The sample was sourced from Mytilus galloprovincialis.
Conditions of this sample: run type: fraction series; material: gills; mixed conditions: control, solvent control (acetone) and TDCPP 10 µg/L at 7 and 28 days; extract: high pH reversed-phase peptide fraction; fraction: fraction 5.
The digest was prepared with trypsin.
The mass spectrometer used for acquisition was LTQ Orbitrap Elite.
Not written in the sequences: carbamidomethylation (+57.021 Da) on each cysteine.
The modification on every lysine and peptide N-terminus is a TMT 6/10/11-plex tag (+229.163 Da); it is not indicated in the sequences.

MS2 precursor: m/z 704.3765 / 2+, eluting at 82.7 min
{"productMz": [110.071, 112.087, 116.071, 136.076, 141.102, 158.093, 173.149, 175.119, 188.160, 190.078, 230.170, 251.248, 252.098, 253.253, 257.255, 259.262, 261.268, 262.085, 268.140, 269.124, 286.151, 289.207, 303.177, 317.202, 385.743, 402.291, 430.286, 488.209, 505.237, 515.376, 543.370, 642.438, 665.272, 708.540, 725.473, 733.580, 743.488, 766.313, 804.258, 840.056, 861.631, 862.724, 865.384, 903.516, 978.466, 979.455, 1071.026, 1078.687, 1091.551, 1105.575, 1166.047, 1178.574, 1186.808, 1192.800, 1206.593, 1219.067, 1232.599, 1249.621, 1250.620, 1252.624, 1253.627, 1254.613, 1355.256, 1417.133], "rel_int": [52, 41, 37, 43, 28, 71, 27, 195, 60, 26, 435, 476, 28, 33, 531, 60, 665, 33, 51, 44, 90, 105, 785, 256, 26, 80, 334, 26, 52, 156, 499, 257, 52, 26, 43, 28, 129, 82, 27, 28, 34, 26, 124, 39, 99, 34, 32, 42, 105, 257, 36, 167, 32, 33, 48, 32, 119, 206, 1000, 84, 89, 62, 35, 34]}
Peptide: SLIVTCSDQR, confident, 99%
Modifications: only the fixed ones | Formula: C55[13C]4H103N16[15N]O20S | Precursor mass error: -0.4 ppm | Matched intensity: 49% | Cleavages seen: 8 of 9 | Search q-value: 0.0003 | Protein match: Tripartite motif-containing protein 2/3 (MGAL_10B088142, A0A8B6EQ81) | Protein's organism: Mytilus galloprovincialis
Fragment assignments: {"y1 +R": 175.119, "y2 +Q": 303.177, "y4 +SD": 505.237, "y5 +C": 665.272, "y6 +T": 766.313, "y7 +V": 865.384, "y8 +I": 978.466, "y9 +L": 1091.551, "b1 +S": 317.202, "b2 +L": 430.286, "b3 +I": 543.370, "b4 +V": 642.438, "b5 +T": 743.488, "b6 +C": 903.516, "b8 +SD": 1105.575, "y1-17": 158.093, "y2-17": 286.151, "y4-17": 488.209, "b5-18": 725.473, "a1": 289.207, "a2": 402.291, "a3": 515.376, "internal-TC": 262.085, "immonium R-17": 112.087, "whole tag": 230.170}